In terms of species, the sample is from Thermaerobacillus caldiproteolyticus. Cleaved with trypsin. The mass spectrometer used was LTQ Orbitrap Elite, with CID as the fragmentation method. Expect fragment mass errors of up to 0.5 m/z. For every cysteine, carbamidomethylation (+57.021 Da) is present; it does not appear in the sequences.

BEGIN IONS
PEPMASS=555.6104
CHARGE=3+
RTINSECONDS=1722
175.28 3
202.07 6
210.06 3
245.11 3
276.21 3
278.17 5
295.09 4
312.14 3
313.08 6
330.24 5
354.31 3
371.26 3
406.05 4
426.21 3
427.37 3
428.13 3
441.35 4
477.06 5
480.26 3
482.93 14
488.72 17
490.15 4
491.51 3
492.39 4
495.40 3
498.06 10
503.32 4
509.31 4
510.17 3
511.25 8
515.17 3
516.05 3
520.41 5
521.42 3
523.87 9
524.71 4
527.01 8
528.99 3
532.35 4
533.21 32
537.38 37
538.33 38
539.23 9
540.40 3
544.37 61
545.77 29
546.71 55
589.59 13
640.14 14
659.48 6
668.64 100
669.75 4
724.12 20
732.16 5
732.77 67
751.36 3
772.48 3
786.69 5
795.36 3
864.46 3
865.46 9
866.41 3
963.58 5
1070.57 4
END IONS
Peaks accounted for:
* 202.07 = b2
* 312.14 = b3-H2O
* 313.08 = b3-NH3
* 330.24 = b3
* 482.93 = y12-H2O^3 or y12-NH3^3
* 488.72 = y12^3
* 509.31 = y8^2
* 589.59 = y9^2
* 640.14 = y10^2
* 668.64 = y11^2
* 732.77 = y12^2
Candidate: SNQGTCYNQRPIVK (prob. 0.90)
PTMs: only the fixed ones | Molecular formula: C69H113N23O23S | Error: -0.4 ppm | Matched intensity: 35% | Bonds covered: 5 of 13 | From protein: DNA-directed RNA polymerase subunit beta (rpoB, A0A7W0BZG7) | Residues: 718-731 | Species: Thermaerobacillus caldiproteolyticus | Observed mass: 1663.809 Da